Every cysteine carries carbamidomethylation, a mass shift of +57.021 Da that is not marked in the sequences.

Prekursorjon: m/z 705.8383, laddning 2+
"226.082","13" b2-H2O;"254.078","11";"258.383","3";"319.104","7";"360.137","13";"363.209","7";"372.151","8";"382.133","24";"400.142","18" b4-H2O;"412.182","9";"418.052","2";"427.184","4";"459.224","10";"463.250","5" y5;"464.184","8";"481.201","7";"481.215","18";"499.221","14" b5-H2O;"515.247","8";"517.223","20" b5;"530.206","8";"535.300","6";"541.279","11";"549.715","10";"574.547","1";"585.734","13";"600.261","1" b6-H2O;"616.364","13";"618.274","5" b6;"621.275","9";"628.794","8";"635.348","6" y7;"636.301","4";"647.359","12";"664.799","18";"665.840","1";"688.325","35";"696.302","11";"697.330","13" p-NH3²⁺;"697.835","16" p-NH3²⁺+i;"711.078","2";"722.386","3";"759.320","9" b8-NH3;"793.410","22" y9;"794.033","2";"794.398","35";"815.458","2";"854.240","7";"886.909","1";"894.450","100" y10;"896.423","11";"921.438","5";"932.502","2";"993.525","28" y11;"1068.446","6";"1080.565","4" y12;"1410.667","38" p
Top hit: ENSSVTGTTATAGSK [very likely, 90%]
Calculated mass: 1409.6634 Da
Precursor error: -1.0 ppm
Share of listed intensity explained: 46%
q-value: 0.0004
Protein match: Nucleoporin NUP170 (NUP170, P38181)
Order not fixed by the main ion series: E1-S3, G7-T8, T9-A10, T11-K15

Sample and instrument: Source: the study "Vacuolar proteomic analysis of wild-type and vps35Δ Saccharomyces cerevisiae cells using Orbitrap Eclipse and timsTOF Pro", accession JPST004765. Source organism: Saccharomyces cerevisiae. Sample details: strain: BY4741; material: isolated vacuoles; genotype: wild type; time: stationary phase. Protein digestion was performed with trypsin.